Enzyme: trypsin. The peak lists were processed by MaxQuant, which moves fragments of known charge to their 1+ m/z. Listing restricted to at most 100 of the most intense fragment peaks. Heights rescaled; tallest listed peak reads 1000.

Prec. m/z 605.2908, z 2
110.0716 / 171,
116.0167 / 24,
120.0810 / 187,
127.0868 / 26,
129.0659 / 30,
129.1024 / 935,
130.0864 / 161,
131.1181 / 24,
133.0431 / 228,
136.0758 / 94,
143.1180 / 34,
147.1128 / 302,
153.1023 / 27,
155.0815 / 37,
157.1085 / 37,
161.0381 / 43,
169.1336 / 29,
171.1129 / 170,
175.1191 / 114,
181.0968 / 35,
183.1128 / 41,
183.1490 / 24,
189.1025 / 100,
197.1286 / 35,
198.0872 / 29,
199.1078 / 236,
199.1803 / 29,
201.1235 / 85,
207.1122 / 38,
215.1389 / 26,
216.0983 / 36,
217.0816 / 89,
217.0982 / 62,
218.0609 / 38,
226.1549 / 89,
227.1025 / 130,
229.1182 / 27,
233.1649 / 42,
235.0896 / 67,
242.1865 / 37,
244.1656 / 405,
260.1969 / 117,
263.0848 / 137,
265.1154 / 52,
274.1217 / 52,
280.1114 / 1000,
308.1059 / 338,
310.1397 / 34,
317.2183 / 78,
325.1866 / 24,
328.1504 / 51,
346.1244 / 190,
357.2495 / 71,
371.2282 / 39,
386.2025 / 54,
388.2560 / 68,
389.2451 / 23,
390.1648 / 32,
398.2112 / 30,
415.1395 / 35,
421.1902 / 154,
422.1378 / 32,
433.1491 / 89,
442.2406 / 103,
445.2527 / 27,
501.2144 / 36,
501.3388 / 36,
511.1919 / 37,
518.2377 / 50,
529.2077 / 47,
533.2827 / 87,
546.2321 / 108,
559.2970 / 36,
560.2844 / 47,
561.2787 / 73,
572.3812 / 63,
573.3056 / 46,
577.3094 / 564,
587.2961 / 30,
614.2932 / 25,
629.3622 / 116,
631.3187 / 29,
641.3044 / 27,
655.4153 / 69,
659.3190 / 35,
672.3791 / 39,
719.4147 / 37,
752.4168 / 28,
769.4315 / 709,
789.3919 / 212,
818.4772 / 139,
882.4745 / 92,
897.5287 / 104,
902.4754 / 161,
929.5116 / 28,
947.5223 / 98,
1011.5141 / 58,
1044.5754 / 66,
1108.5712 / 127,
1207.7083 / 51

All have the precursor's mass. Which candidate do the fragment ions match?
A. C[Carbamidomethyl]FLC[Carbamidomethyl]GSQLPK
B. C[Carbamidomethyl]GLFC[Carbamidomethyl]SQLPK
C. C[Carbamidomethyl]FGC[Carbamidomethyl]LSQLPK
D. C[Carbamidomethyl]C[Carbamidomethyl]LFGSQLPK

Option A. A count of matched b and y ions gives 8 for A, 4 for B, 5 for C and 5 for D.

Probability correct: 99%
Ions assigned: {"280.1114": "a2", "129.1024": "y1-18", "244.1656": "y2", "308.1059": "b2", "147.1128": "y1", "133.0431": "a1", "789.3919": "y7", "120.0810": "imm. F", "130.0864": "y1-17", "902.4754": "y8", "421.1902": "b3", "629.3622": "y6", "433.1491": "int(C[Carbamidomethyl]GSQ)", "226.1549": "y2-18", "357.2495": "y3", "386.2025": "int(GSQL)"}